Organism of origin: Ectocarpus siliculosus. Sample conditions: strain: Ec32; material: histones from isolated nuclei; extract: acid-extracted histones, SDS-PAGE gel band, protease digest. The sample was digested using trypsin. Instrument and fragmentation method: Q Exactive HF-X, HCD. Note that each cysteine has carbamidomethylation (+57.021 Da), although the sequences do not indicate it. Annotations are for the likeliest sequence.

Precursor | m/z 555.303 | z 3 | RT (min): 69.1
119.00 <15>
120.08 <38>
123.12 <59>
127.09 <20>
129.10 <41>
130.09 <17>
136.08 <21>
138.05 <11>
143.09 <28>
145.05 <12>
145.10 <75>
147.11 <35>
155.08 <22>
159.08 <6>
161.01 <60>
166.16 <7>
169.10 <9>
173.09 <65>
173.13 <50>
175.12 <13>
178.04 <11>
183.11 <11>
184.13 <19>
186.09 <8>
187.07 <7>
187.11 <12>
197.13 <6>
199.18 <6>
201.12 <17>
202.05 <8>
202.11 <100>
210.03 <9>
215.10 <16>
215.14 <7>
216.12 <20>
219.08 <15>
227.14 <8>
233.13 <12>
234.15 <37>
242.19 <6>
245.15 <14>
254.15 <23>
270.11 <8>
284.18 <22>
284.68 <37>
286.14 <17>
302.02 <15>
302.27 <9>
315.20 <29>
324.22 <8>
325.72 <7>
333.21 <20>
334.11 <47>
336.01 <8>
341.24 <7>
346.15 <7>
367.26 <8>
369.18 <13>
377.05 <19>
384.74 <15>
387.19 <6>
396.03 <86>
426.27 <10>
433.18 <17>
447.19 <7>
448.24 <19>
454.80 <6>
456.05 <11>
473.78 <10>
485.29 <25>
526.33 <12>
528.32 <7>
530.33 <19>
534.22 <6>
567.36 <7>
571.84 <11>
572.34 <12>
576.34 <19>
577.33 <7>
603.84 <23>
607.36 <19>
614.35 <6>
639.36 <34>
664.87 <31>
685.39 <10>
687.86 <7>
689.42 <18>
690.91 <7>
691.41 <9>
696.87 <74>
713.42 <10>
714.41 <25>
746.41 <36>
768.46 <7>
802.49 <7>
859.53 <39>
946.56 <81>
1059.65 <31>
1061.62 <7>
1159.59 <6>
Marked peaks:
- y1, 147.11
- y2, 234.15
- y3, 333.21
- y4, 448.24
- y5, 576.34
- y6, 689.42
- y8, 859.53
- y9, 946.56
- y9^2, 473.78
- y10, 1059.65
- y10^2, 530.33
- y11^2, 603.84
- y12^2, 639.36
- y13^2, 696.87
- y14^2, 746.41
- b2, 173.09
- b4, 387.19
- y1-H2O, 129.10
- y1-NH3, 130.09
- y3-H2O, 315.20
- y11-CH4SO^2, 571.84
- y12-CH4SO^2, 607.36
- y13-CH4SO^2, 664.87
- y14-CH4SO^2, 714.41
- b2-H2O, 155.08
- b3-H2O, 254.15
- b4-H2O, 369.18
- a2, 145.10
- VDA internal, 286.14
- DAM(ox) internal, 334.11
- VDAM(ox) internal, 433.18
- DAM(ox)I internal, 447.19
- y11-CH4SO^2+i, 572.34
Ranking:
1) ATVDAM(ox)ISGLLKDVSK | 99%
Explained intensity: 47%
Cleavages seen: 13 of 15
Organism: Ectocarpus siliculosus
Stretches of unproven order: A1-T2, G9-L10